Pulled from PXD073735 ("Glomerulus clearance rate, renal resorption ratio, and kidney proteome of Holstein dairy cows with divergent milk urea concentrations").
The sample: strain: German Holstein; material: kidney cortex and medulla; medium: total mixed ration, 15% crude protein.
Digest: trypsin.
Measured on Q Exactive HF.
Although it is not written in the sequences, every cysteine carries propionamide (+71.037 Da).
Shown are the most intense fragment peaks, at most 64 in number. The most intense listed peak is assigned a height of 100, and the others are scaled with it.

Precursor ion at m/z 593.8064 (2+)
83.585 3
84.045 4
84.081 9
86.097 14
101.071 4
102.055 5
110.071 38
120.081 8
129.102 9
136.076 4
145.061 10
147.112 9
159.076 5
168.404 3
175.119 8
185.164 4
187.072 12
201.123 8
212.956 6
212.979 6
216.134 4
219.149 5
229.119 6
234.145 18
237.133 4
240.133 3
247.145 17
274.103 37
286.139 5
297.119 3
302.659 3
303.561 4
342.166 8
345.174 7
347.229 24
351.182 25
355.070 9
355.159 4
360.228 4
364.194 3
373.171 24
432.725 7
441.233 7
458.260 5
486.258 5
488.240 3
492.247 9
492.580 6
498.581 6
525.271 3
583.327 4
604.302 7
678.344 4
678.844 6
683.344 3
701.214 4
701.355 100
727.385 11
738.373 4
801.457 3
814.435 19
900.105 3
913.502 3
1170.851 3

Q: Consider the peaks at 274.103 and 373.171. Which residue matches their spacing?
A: The gap amounts to 99.068; the matching residue is valine (V) at residue mass 99.068.

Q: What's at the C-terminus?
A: It is arginine (R).

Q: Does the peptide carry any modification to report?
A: No.

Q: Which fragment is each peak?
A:
mz,ion
175.119,y1
604.302,y6
302.659,y6 2+
701.355,y7
351.182,y7 2+
814.435,y8
913.502,y9
145.061,b2
274.103,b3
373.171,b4
486.258,b5
683.344,y7-H2O
355.159,b4-H2O
345.174,a4
458.260,a5
159.076,internal-SA
187.072,internal-GE
201.123,internal-EV-CO
229.119,internal-EV
286.139,internal-GEV
84.045,immonium E-H2O
86.097,immonium L/I
102.055,immonium E

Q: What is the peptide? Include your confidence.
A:
* SGEVLPPSASSR 99%

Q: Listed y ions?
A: y1, y6, y7, y8 and y9.

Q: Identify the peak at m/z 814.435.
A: The ion y8 accounts for m/z 814.435: the last 8 residues (LPPSASSR), charge 1+.

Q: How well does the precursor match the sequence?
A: Since the calculated m/z is 593.8068, the error works out to -0.6 ppm.

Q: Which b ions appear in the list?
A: b2, b3, b4 and b5.